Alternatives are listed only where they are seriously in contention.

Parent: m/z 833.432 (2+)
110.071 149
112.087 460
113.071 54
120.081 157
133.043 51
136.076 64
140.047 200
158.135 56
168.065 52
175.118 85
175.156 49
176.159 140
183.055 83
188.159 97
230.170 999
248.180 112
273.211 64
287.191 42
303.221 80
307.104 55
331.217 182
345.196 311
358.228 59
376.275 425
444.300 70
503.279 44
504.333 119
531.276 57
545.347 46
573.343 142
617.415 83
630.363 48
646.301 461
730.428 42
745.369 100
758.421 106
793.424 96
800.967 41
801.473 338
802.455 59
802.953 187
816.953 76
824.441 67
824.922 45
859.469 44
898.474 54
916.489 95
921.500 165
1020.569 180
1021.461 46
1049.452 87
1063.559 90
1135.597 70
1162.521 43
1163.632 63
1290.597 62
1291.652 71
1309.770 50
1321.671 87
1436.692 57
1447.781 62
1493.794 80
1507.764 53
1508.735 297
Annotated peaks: 133.043 (imm(C(cam))), 230.170 (whole tag), 345.196 (b1), 376.275 (y1), 503.279 (a2), 504.333 (y2), 531.276 (b2), 617.415 (y3), 646.301 (b3), 745.369 (b4), 824.922 (precursor-17^2), 921.500 (y6), 1020.569 (y7), 1021.461 (a7), 1049.452 (b7), 1135.597 (y8), 1290.597 (b9), 1321.671 (y9)
Possible identities:
- [TMT6plex]-DWDVSGC[Carbamidomethyl]LQK[TMT6plex] 90%
Explained intensity: 42%; Cleavages seen: 7 of 9; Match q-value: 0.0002; Protein match: Uncharacterized protein (NEMVEDRAFT_v1g204045, A7RYK3); Order not fixed by the main ion series: S5-C7

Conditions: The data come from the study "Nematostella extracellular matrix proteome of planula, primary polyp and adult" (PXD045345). This sample is of Nematostella vectensis origin. The peptides result from digestion with trypsin. Instrument used: Q Exactive.